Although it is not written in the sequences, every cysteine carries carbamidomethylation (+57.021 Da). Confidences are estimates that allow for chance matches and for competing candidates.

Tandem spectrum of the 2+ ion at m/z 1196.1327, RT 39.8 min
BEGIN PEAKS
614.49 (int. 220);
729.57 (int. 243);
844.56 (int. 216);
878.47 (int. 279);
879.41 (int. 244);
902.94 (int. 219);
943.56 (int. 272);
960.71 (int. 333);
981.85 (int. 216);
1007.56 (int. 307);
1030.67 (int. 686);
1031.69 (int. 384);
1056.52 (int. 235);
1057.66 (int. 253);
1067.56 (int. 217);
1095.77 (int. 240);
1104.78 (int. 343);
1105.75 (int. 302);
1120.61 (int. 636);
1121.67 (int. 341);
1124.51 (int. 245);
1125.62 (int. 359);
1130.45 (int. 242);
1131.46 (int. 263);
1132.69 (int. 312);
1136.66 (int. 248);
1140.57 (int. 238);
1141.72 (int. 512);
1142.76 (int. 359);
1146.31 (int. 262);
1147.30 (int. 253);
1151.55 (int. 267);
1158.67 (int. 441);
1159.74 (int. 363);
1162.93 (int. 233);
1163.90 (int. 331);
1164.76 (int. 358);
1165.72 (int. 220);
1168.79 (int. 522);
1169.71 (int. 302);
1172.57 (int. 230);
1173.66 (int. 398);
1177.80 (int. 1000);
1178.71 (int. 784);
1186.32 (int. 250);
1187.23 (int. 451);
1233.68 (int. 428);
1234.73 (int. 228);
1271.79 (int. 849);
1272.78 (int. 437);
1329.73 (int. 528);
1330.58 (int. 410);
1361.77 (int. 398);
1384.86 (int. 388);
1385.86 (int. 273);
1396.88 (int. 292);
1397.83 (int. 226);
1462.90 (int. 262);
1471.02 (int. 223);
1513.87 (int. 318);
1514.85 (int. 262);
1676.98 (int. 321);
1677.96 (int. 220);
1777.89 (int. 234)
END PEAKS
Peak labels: y6 614.49; y7 +D 729.57; y8 +D 844.56; y9 +V 943.56; y10 +S 1030.67; y11 +Q 1158.67; y12 +L 1271.79; y13 +I 1384.86; y14 +E 1513.87; y15 +Y 1676.98; b8 878.47; b9 +E 1007.56; b10 +I 1120.61; b11 +L 1233.68; b12 +Q 1361.77; b16 1777.89; y17^2 or b18^2 960.71; prec-18^2 1187.23; y10 iso1 1031.69; b10 iso1 1121.67; y11 iso1 1159.74; b11 iso1 1234.73; y12 iso1 1272.78; y13 iso1 1385.86; y14 iso1 1514.85; y15 iso1 1677.96
Leading candidate: AAVTEDKYEILQSVDDAAIVIK - very strong
Mods: none
Share of listed intensity explained: 43%
Cleavages seen: 10 of 21
Neutral mass: 2390.251 Da

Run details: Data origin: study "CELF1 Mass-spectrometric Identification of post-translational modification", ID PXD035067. The sample is from Homo sapiens. GFP-trap immunoprecipitation of GFP-CELF1, SDS-PAGE gel excision (50-120 kDa), trypsin or chymotrypsin digestion; nano-LC C18 45 min gradient, Orbitrap Fusion Lumos DDA top 30, CID ion trap MS/MS; Mascot search with phospho and GlyGly modifications. The proteins were cleaved with trypsin. MS/MS on Orbitrap Fusion Lumos, fragmentation by CID. Low-resolution MS/MS; allow 0.5 m/z on fragment masses.